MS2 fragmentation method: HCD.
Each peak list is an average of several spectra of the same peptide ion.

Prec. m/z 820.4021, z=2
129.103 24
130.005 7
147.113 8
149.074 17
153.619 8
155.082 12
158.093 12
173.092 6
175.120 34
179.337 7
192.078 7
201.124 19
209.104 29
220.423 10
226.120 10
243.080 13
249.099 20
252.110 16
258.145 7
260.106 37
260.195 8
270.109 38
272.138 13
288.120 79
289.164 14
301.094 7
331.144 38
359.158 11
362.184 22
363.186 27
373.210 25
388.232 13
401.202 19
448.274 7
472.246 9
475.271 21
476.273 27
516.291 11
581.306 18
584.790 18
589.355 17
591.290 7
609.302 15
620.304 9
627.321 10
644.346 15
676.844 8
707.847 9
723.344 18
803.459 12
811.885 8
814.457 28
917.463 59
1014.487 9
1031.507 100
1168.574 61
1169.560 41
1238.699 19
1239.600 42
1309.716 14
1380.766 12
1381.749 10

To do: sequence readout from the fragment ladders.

The neutral mass calculated from the precursor m/z 820.4021 and charge 2+ is 1638.790 Da.

Take water plus a proton (19.018) as the start and read the y series from the C-terminus:
y1 175.120: +156.102 = R
y2 289.164: +114.044 = N
y3 388.232: +99.068 = V
y4 516.291: +128.059 = Q
y5 644.346: +128.055 = Q
y7 814.457: +170.111 = a gap consistent with A + V, or G + L/I
y8 917.463: +103.006 = C
y9 1031.507: +114.044 = N
y10 1168.574: +137.067 = H
y11 1239.600: +71.026 = A
Final y -> MH+: 400.20 = a gap (residues unknown)

b ladder (N-terminus first), start = proton (1.007):
b2 173.092: +172.085 = a gap consistent with A + T
b3 288.120: +115.028 = D
b4 401.202: +113.082 = L/I
b5 472.246: +71.044 = A
b6 609.302: +137.056 = H
b7 723.344: +114.042 = N

What the steps support is [172.085 Da]DLAHNC[170.111 Da]QQVNR; they leave the rest open. Each L may be isoleucine.

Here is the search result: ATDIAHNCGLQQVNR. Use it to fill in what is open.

AT accounts for the 172.085 gap (calc. 172.085).
GL accounts for the 170.111 gap (calc. 170.106).
Calculated mass 1638.790 Da; observed 1638.790 Da.

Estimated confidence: firm
Fragment matches: 155.082 b2-H2O | 158.093 y1-NH3 | 173.092 b2 | 175.120 y1 | 209.104 AH internal | 252.110 HN internal | 270.109 b3-H2O | 272.138 y2-NH3 | 288.120 b3 | 289.164 y2 | 362.184 b7++ | 373.210 a4 | 388.232 y3 | 401.202 b4 | 472.246 b5 | 516.291 y4 | 581.306 a6 | 584.790 y10++ | 591.290 b6-H2O | 609.302 b6 | 620.304 y11++ | 627.321 y5-NH3 | 644.346 y5 | 676.844 y12++ | 723.344 b7 | 811.885 precursor-NH3++ | 814.457 y7 | 917.463 y8 | 1014.487 y9-NH3 | 1031.507 y9 | 1168.574 y10 | 1169.560 y10 isotope | 1239.600 y11